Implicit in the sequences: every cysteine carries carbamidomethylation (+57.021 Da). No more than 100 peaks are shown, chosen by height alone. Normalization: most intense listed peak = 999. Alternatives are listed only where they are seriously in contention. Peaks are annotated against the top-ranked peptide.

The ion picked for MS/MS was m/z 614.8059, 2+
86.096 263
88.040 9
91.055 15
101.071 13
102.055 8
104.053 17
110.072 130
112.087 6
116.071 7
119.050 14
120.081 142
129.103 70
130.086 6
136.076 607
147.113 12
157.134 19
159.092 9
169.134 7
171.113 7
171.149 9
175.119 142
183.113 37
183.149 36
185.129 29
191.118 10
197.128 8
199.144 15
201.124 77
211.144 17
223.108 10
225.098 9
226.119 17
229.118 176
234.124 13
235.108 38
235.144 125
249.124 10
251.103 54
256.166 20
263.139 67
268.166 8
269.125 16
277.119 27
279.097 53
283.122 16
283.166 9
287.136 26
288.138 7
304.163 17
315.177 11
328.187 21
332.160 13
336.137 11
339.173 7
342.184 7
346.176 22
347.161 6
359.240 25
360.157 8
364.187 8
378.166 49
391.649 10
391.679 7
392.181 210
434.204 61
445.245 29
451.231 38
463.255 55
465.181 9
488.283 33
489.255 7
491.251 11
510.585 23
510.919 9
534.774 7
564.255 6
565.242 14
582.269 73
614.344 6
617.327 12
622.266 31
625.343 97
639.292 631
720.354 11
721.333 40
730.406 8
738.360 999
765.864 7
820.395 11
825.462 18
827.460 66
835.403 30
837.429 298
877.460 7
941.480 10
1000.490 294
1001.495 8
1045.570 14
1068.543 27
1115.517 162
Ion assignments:
ion	m/z
y6	738.360
y5	639.292
immonium Y	136.076
y7	837.429
y8	1000.490
immonium L/I	86.096
b3	392.181
b2	229.118
y9	1115.517
immonium F	120.081
y1	175.119
internal-YV-CO	235.144
a2	201.124
y4	582.269
internal-YV	263.139
y3-NH3	434.204
a4	463.255
internal-DY-CO	251.103
internal-DY	279.097
internal-DYV	378.166
y6-NH3	721.333
y3	451.231
y5-NH3	622.266
internal-FE	277.119
y2-NH3	287.136
internal-VVG	256.166
immonium M	104.053
y2	304.163
internal-VV	199.144
y4-NH3	565.242
y6-H2O	720.354
y7-NH3	820.395
internal-GMF	336.137
b4	491.251
internal-FE-CO	249.124
internal-GMFE	465.181
immonium D	88.040
internal-VV-CO	171.149
a3	364.187
y8 iso1	1001.495
immonium E	102.055
internal-VGM	288.138
y4-H2O	564.255
immonium R-NH3	112.087
Peptide candidates:
- LDYVVGMFER, probability 99%
PTMs: none; Elemental formula: C56H85N13O16S; Precursor mass error: +1.2 ppm; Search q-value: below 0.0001; Neutral mass: 1227.597 Da

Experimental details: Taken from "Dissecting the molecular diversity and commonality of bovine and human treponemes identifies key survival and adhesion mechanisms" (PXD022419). Conditions of this sample: organism: Treponema phagedenis; material: cell pellet. Proteins were digested with trypsin. Spectrometer: Q Exactive.